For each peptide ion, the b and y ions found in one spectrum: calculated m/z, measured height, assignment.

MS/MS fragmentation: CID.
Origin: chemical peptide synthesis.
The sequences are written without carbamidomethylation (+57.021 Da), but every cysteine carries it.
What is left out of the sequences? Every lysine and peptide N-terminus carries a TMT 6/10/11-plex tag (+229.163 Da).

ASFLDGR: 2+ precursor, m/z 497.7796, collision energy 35
175.119/10 (y1)
230.629/20 (y4²⁺)
232.140/620 (y2)
301.207/20 (b1)
388.239/10 (b2)
535.308/30 (b3)
648.392/60 (b4)
694.352/20 (y6)
763.419/1000 (b5)
820.440/20 (b6)

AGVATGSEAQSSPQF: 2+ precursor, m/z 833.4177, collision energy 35
294.145/10 (y2)
391.198/580 (y3)
457.297/50 (b3)
478.230/100 (y4)
528.334/80 (b4)
565.262/60 (y5)
629.382/100 (b5)
686.403/30 (b6)
693.320/60 (y6)
764.357/70 (y7)
773.435/30 (b7)
893.400/20 (y8)
902.478/100 (b8)
973.515/110 (b9)
1037.453/30 (y10)
1101.574/280 (b10)
1138.501/60 (y11)
1188.606/140 (b11)
1209.538/50 (y12)
1275.638/1000 (b12)
1365.628/10 (y14)

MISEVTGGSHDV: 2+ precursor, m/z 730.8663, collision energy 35
361.211/30 (b1)
370.172/76 (y3)
386.185/697 (y8²⁺)
457.204/45 (y4)
474.295/61 (b2)
514.226/30 (y5)
561.327/30 (b3)
571.247/91 (y6)
614.813/182 (b10²⁺)
672.295/1000 (y7)
690.369/151 (b4)
771.363/45 (y8)
789.438/151 (b5)
890.485/151 (b6)
900.406/30 (y9)
947.507/61 (b7)
987.438/30 (y10)
1004.528/121 (b8)
1091.560/242 (b9)
1100.522/30 (y11)

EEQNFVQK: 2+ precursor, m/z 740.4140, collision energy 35
359.213/540 (b1)
375.739/40 (y4²⁺)
376.276/680 (y1)
488.255/790 (b2)
504.334/920 (y2)
603.403/700 (y3)
616.314/480 (b3)
730.357/310 (b4)
750.471/400 (y4)
864.514/600 (y5)
877.425/980 (b5)
976.494/1000 (b6)
992.573/630 (y6)
1104.552/760 (b7)
1121.615/600 (y7)

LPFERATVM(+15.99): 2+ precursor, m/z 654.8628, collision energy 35
265.122/13 (y2)
343.254/607 (b1)
437.206/76 (y4)
440.307/25 (b2)
472.282/25 (b6²⁺)
483.739/25 (y8²⁺)
522.806/165 (b7²⁺)
572.340/481 (b8²⁺)
587.375/51 (b3)
593.308/101 (y5)
716.418/114 (b4)
722.350/13 (y6)
869.419/25 (y7)
966.471/1000 (y8)
1044.604/25 (b7)
1143.672/38 (b8)

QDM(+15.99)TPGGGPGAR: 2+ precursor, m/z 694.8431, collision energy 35
358.229/160 (b1)
400.230/60 (y4)
457.252/40 (y5)
458.719/10 (y10²⁺)
473.256/1000 (b2)
514.273/40 (y6)
571.295/30 (y7)
620.291/90 (b3)
668.347/370 (y8)
721.339/160 (b4)
769.395/100 (y9)
818.392/10 (b5)
875.413/20 (b6)
916.431/620 (y10)
932.435/60 (b7)
989.456/110 (b8)
1031.458/140 (y11)
1143.530/20 (b10)
1214.567/90 (b11)

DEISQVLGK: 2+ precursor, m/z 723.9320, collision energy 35
345.197/450 (b1)
376.276/230 (y1)
433.297/810 (y2)
474.240/850 (b2)
546.381/1000 (y3)
587.324/560 (b3)
645.450/590 (y4)
674.356/300 (b4)
773.508/190 (y5)
802.414/640 (b5)
860.540/960 (y6)
901.483/820 (b6)
973.624/540 (y7)
1014.567/590 (b7)
1071.588/150 (b8)
1102.667/310 (y8)

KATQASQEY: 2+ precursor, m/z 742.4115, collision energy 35
444.289/80 (b4²⁺)
479.808/110 (b5²⁺)
523.324/100 (b6²⁺)
526.214/60 (y4)
587.428/420 (b1)
651.875/1000 (b8²⁺)
658.465/40 (b2)
725.310/40 (y6)
759.513/20 (b3)
826.358/10 (y7)
887.571/60 (b4)
958.609/100 (b5)
1045.641/70 (b6)
1173.699/30 (b7)